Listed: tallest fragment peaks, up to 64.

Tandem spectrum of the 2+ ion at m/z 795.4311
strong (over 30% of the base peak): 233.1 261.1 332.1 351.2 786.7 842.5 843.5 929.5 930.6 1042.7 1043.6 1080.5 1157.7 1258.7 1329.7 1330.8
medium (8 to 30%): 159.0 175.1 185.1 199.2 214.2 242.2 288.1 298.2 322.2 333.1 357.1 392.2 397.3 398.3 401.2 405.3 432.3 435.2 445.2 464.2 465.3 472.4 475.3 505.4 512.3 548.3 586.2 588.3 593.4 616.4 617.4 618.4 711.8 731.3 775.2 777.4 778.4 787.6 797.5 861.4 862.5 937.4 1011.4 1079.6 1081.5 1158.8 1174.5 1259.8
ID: IFATDLSPEALSVAR (prob. 99%)
Mods: none; Calculated monoisotopic mass: 1588.8461 Da; Mass error: +1.0 ppm; Matched intensity: 48%; Bonds covered: 9 of 14
Explained peaks: [(842.5, "y8+"), (929.5, "y9+"), (332.1, "b3+"), (261.1, "b2+"), (843.5, "y8+ M+1"), (1258.7, "y12+"), (930.6, "y9+ M+1"), (233.1, "a2+"), (1157.7, "y11+"), (786.7, "precursor-H2O++"), (1042.7, "y10+"), (1329.7, "y13+"), (1330.8, "y13+ M+1"), (1259.8, "y12+ M+1"), (175.1, "y1+"), (1158.8, "y11+ M+1"), (616.4, "y6+"), (548.3, "b5+"), (432.3, "y4+"), (405.3, "a4+")]

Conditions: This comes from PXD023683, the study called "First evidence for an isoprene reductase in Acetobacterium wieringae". Recorded for this sample: organism: enrichment culture (Acetobacterium wieringae and Comamonas sp.); material: cells; medium: H2/bicarbonate minimal medium; treatment: isoprene; time: 10 days. The protease here was trypsin. Fragment spectra were generated by HCD and measured on Orbitrap Fusion Lumos. Fragment masses are of low resolution, good to about 0.5 m/z.